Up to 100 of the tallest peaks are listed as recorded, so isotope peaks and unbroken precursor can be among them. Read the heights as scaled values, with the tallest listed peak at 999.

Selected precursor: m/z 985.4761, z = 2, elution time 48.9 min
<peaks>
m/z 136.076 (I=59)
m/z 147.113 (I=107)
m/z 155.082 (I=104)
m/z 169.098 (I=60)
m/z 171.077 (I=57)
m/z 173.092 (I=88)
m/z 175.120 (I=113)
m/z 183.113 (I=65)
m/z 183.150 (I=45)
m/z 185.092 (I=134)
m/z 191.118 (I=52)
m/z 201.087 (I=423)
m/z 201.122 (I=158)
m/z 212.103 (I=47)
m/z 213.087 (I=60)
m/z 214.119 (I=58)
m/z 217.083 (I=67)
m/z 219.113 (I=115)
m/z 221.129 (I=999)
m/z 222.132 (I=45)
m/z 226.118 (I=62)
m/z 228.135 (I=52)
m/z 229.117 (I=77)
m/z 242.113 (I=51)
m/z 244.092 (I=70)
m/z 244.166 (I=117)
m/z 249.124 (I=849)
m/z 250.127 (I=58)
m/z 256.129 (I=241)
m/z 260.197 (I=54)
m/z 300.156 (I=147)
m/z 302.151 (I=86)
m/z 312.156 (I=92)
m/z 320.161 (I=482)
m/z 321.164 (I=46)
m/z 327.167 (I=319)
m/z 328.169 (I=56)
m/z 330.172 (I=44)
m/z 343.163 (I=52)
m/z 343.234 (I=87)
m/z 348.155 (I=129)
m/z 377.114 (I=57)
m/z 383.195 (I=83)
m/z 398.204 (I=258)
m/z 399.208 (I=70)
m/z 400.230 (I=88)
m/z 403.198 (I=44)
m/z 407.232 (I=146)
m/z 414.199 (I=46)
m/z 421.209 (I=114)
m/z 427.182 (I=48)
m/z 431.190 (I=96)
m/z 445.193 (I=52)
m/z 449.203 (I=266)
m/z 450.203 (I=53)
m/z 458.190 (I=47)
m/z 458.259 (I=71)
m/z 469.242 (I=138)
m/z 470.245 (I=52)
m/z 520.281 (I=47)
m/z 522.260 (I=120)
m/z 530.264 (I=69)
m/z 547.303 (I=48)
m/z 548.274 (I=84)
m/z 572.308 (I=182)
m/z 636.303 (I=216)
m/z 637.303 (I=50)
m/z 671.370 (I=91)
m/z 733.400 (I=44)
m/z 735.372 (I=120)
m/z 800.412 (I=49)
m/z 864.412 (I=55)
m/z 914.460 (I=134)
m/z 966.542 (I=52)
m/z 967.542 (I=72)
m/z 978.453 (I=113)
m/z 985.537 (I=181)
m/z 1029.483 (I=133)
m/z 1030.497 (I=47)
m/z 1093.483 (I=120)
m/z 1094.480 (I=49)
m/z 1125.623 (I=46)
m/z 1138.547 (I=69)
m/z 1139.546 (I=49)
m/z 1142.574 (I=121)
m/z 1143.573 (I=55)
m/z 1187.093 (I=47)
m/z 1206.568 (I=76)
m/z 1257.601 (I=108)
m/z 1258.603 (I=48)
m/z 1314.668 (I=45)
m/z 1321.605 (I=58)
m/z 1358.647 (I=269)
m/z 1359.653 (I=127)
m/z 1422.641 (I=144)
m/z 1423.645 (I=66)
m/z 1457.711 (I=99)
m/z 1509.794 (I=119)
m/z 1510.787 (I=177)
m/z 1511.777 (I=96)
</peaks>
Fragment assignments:
147.113 → y1
260.197 → y2
407.232 → y3
522.260 → y4
636.303 → y5
735.372 → y6
864.412 → y7
978.453 → y8
1093.483 → y9
1206.568 → y10
1321.605 → y11
1422.641 → y12
249.124 → b2
320.161 → b3
449.203 → b4
548.274 → b5
343.234 → y3-CH4SO
458.259 → y4-CH4SO
572.308 → y5-CH4SO
671.370 → y6-CH4SO
800.412 → y7-CH4SO
914.460 → y8-CH4SO
1029.483 → y9-CH4SO
1142.574 → y10-CH4SO
1257.601 → y11-CH4SO
1358.647 → y12-CH4SO
1457.711 → y13-CH4SO
302.151 → b3-H2O
431.190 → b4-H2O
530.264 → b5-H2O
221.129 → a2
421.209 → a4
520.281 → a5
300.156 → int. AEV
343.163 → int. LDN
348.155 → int. FAE
377.114 → int. NDM(+15.99)
445.193 → int. EVTD
458.190 → int. DLDN
222.132 → a2 M+1
250.127 → b2 M+1
321.164 → b3 M+1
450.203 → b4 M+1
637.303 → y5 M+1
1094.480 → y9 M+1
1143.573 → y10-CH4SO M+1
1258.603 → y11-CH4SO M+1
1359.653 → y12-CH4SO M+1
1423.645 → y12 M+1
Shortlist:
1. TFAEVTDLDNEVNDM(+15.99)LK - probable
Mods: oxidation on M15
Theoretical neutral mass: 1968.8986 Da
Bonds covered: 15 of 16
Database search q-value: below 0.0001
Protein: Laminin subunit gamma 1 (LAMC1, A0ABI7WDT1)
Neutral mass: 1968.938 Da
Residues the ladder does not order: T1-F2

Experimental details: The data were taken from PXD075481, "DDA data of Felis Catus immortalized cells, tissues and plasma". Taxonomy: Felis catus. Conditions of this sample: material: brain tissue; health: healthy. Proteins were proteolysed with trypsin. Instrument used: Q Exactive HF. Fragmentation used: HCD.